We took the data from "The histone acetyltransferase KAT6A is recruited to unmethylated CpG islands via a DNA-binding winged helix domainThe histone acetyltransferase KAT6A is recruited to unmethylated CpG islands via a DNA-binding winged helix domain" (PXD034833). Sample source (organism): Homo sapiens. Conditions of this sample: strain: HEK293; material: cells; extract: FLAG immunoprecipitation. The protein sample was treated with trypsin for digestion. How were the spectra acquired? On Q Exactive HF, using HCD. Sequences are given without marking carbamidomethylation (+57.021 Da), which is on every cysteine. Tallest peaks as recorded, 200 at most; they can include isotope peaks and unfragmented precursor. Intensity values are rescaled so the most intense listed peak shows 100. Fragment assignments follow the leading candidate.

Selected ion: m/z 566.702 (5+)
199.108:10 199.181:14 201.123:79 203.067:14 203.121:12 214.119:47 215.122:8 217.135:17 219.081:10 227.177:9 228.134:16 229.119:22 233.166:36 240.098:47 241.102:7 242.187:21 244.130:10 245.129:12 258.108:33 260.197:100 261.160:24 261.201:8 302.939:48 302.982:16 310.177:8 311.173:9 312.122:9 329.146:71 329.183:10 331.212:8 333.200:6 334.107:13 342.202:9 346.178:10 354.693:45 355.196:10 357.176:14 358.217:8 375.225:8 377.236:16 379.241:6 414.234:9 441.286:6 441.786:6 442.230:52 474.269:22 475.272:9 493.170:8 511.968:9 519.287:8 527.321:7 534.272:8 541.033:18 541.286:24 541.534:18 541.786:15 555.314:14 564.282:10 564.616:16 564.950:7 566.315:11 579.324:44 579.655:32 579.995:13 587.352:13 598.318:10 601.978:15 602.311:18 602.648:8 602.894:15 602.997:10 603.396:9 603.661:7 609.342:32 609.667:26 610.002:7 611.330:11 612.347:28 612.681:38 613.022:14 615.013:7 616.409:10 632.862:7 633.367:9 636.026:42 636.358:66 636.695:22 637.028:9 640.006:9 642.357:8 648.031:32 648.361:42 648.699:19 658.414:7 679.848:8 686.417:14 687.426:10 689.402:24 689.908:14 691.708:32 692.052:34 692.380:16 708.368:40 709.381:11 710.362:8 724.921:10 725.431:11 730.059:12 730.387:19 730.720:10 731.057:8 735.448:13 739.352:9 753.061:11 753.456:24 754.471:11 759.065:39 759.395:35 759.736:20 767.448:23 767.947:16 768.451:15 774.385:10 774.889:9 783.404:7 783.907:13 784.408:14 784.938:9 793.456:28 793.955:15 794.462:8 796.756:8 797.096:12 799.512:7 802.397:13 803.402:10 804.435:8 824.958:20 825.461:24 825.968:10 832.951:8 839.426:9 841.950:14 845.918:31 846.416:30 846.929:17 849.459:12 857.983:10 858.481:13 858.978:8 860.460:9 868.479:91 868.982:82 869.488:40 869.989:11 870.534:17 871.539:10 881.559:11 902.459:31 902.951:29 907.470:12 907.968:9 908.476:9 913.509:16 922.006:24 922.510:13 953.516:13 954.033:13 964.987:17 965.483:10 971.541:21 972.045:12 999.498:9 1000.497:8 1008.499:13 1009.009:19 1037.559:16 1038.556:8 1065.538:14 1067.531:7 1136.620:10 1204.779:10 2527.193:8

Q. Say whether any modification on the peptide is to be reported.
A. No modification to report.

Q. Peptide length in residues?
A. Length: 24 residues.

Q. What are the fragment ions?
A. 260.197 [y2 +IK]; 375.225 [y3 +D]; 616.409 [y5 +LK]; 753.456 [y6 +H]; 377.236 [y6^2+]; 881.559 [y7 +K]; 441.286 [y7^2+]; 1204.779 [y10 +PIL]; 602.894 [y10^2+]; 724.921 [y12^2+ +DE]; 793.456 [y13^2+ +H]; 857.983 [y14^2+ +E]; 922.006 [y15^2+ +Q]; 615.013 [y15^3+]; 971.541 [y16^2+ +V]; 648.031 [y16^3+]; 691.708 [y17^3+ +M]; 730.059 [y18^3+ +D]; 759.065 [y19^3+ +S]; 796.756 [y20^3+ +L]; 214.119 [b2 +NV]; 329.146 [b3 +D]; 442.230 [b4 +L]; 555.314 [b5 +L]; 242.187 [y2-H2O]; 735.448 [y6-H2O]; 658.414 [y11-H2O^2+]; 784.938 [y13-NH3^2+]; 849.459 [y14-NH3^2+]; 312.122 [b3-NH3]; 414.234 [a4]; 527.321 [a5]; 334.107 [internal SDM]; 342.202 [internal DLL]; 357.176 [internal VQE]; 215.122 [b2 isotope]; 261.201 [y2 isotope]; 441.786 [y7^2+ isotope]; 603.396 [y10^2+ isotope]; 648.361 [y16^3+ isotope]; 648.699 [y16^3+ 2nd isotope]; 730.387 [y18^3+ isotope]; 730.720 [y18^3+ 2nd isotope]; 731.057 [y18^3+ 3rd isotope]; 759.395 [y19^3+ isotope]; 759.736 [y19^3+ 2nd isotope]; 793.955 [y13^2+ isotope]; 794.462 [y13^2+ 2nd isotope]; 797.096 [y20^3+ isotope]; 858.481 [y14^2+ isotope]; 858.978 [y14^2+ 2nd isotope]; 922.510 [y15^2+ isotope]; 972.045 [y16^2+ isotope]

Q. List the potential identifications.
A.
#1 NVDLLSDMVQEHDEPILKHLKDIK [high]

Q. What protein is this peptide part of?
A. Nucleosome assembly protein 1-like 1 (NAP1L1, P55209), residues 177 to 200.

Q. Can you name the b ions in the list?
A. b2, b3, b4 and b5.